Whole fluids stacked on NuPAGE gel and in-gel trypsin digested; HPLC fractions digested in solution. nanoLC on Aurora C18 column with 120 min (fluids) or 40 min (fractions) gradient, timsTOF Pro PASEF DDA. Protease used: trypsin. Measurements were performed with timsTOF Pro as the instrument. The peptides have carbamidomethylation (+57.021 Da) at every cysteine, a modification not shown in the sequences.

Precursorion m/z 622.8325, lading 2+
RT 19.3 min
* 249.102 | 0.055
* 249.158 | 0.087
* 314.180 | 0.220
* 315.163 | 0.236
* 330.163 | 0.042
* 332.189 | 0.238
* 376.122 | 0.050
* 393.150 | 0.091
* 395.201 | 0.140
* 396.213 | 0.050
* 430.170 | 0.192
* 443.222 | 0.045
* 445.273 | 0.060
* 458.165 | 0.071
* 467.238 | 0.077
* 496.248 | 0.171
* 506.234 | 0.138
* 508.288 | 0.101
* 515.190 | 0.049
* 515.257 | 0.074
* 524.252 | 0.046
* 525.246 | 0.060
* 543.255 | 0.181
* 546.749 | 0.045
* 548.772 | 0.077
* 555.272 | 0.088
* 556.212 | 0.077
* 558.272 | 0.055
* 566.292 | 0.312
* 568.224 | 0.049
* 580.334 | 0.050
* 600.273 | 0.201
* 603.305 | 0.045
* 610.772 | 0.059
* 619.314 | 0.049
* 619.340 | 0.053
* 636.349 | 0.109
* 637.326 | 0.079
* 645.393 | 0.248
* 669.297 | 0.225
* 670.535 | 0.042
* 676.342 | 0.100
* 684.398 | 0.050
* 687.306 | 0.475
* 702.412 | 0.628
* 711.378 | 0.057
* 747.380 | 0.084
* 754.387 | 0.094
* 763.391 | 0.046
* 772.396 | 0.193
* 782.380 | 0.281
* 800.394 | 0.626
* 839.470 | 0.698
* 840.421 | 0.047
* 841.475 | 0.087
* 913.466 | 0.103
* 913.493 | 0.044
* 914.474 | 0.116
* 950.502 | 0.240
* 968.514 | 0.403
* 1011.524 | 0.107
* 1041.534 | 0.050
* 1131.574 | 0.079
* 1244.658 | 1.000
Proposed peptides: {"IYEHGSIIQGK": "confident"}
Modified residues: none
Chemical formula: C56H89N15O17
Error: -4.5 ppm
Cleavages seen: 9 of 10
Observed mass: 1243.650 Da
Annotated peaks:
m/z 249.158: a2
m/z 314.180: y3-H2O
m/z 315.163: y3-NH3
m/z 332.189: y3
m/z 395.201: int(HGSI)
m/z 430.170: int(YEH)
m/z 445.273: y4
m/z 515.257: a4
m/z 525.246: b4-H2O
m/z 543.255: b4
m/z 566.292: y10++
m/z 600.273: b5
m/z 645.393: y6
m/z 669.297: b6-H2O
m/z 684.398: y7-H2O
m/z 687.306: b6
m/z 702.412: y7
m/z 772.396: a7
m/z 782.380: b7-H2O
m/z 800.394: b7
m/z 839.470: y8
m/z 913.466: b8
m/z 914.474: b8 13C
m/z 950.502: y9-H2O
m/z 968.514: y9
m/z 1041.534: b9
m/z 1131.574: y10
m/z 1244.658: parent